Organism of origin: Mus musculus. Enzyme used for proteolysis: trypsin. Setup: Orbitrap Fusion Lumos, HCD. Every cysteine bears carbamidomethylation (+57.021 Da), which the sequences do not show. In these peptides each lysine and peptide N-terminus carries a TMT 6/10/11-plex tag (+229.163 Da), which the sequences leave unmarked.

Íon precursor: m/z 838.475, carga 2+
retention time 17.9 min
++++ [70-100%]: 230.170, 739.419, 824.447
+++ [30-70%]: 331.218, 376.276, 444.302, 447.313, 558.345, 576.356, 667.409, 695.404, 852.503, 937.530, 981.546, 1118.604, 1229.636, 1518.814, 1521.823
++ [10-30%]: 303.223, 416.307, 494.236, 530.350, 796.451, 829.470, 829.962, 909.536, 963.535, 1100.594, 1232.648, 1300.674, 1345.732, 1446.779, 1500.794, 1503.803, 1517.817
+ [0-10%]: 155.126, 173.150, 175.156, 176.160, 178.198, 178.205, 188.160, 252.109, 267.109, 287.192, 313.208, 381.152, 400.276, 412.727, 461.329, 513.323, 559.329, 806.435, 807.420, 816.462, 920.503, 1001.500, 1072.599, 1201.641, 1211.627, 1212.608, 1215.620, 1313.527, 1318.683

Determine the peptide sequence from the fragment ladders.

The precursor m/z of 838.475 at charge 2+ translates to a neutral mass of 1674.935 Da.

With water plus a proton (19.018) as the starting point, the y ladder from the C-terminus reads:
y1 376.276: +357.258 = K(+229.16)
y2 447.313: +71.037 = A
y3 576.356: +129.043 = E
y4 739.419: +163.063 = Y
y5 852.503: +113.084 = L/I
y6 981.546: +129.043 = E
y7 1118.604: +137.058 = H
y8 1232.648: +114.044 = N
y9 1345.732: +113.084 = L/I
The last y ion falls 330.21 short of MH+, which corresponds to T with the terminal +229.16

The b-ion series, read from the N-terminus, with a start of 1.007 (one proton):
b1 331.218: +330.211 = T with the terminal +229.16
b2 444.302: +113.084 = L/I
b3 558.345: +114.043 = N
b4 695.404: +137.059 = H
b5 824.447: +129.043 = E
b6 937.530: +113.083 = L/I
b7 1100.594: +163.064 = Y
b8 1229.636: +129.042 = E
b9 1300.674: +71.038 = A
Last b -> MH+ - H2O (whole peptide): 357.26 = K(+229.16)

The match is the peptide TLNHEIYEAK. Its calculated mass is 1674.935 Da. Telling L from I takes more than these masses.

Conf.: 99%
Peak annotations: cleaved tag = 230.170, int(NH) = 252.109, int(HE) = 267.109, a1 = 303.223, b1 = 331.218, y1 = 376.276, int(NHE) = 381.152, b5++ = 412.727, a2 = 416.307, b2 = 444.302, y2 = 447.313, int(LNHE) = 494.236, a3 = 530.350, b3 = 558.345, y3-NH3 = 559.329, y3 = 576.356, a4 = 667.409, b4 = 695.404, y4 = 739.419, a5 = 796.451, b5-H2O = 806.435, b5-NH3 = 807.420, b5 = 824.447, parent-H2O++ = 829.470, parent-NH3++ = 829.962, y5 = 852.503, a6 = 909.536, b6-NH3 = 920.503, b6 = 937.530, y6-H2O = 963.535, y6 = 981.546, a7 = 1072.599, b7 = 1100.594, y7 = 1118.604, a8 = 1201.641, b8-H2O = 1211.627, b8-NH3 = 1212.608, y8-NH3 = 1215.620, b8 = 1229.636, y8 = 1232.648, b9 = 1300.674, y9 = 1345.732